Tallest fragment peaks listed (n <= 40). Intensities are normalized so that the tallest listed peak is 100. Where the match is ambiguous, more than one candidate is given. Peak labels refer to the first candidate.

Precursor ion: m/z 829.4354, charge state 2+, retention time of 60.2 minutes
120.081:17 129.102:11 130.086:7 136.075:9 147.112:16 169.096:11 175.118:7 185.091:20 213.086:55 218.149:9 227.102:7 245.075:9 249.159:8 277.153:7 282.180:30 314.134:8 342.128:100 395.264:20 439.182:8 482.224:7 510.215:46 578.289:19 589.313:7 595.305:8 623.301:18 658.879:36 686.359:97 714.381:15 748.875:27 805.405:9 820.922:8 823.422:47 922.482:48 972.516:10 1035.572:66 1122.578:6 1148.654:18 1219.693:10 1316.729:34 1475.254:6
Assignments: 129.102 (y1-H2O+); 130.086 (y1-NH3+); 147.112 (y1+); 169.096 (int. PA); 185.091 (a2+); 213.086 (b2+); 218.149 (y2+); 227.102 (int. EP); 245.075 (int. DE); 282.180 (int. PAI); 314.134 (a3+); 342.128 (b3+); 395.264 (int. PAII); 439.182 (b4+); 482.224 (a5+); 510.215 (b5+); 589.313 (y5+); 595.305 (a6+); 623.301 (b6+); 658.879 (y12++); 686.359 (y6+); 714.381 (y13-H2O++); 820.922 (prec-NH3++); 823.422 (y7+); 922.482 (y8+); 972.516 (b9+); 1035.572 (y9+); 1148.654 (y10+); 1219.693 (y11+); 1316.729 (y12+)
Top hit: PDEPAIIVHPNWAAK
P(correct): 99%
Mods: none | Chemical formula: C77H116N20O21 | Monoisotopic mass: 1656.8624 Da | Error: -3.7 ppm | Explained intensity: 87% | Taxon: Homo sapiens | Stretches of unproven order: P1-D2, N11-A13

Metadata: Sample species: Homo sapiens. Peptides were fragmented with HCD.